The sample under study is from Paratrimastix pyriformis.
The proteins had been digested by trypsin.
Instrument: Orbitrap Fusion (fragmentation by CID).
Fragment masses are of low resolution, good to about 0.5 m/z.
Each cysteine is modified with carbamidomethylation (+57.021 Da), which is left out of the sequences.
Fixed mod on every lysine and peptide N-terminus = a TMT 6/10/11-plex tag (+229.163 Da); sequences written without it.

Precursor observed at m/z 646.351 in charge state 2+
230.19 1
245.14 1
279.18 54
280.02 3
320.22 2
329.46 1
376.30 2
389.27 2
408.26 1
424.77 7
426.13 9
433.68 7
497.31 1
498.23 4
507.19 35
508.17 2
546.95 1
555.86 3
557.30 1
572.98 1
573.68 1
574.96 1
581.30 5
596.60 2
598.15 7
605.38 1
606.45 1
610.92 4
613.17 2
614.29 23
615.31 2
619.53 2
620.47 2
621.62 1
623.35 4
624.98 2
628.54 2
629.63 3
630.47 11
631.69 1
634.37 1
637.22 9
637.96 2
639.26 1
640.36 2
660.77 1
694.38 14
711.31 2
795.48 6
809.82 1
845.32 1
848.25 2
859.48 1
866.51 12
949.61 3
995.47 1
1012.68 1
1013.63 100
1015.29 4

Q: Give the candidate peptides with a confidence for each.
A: HTLITAM(ox)PY [0.99]

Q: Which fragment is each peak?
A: 279.18: y2, 426.13: y3, 598.15: y5, 711.31: y6, 581.30: b3, 694.38: b4, 795.48: b5, 866.51: b6, 1013.63: b7, 507.19: b7^2, 555.86: b8^2, 637.22: p-18^2

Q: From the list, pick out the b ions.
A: b3, b4, b5, b6, b7 and b8.

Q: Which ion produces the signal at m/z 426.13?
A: The signal at m/z 426.13 is annotated y3: the last 3 residues (MPY), charge 1+.

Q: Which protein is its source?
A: Uncharacterized protein (PAPYR_11845, A0ABQ8U5D1), residues 162 to 170.

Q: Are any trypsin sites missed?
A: Count: 0.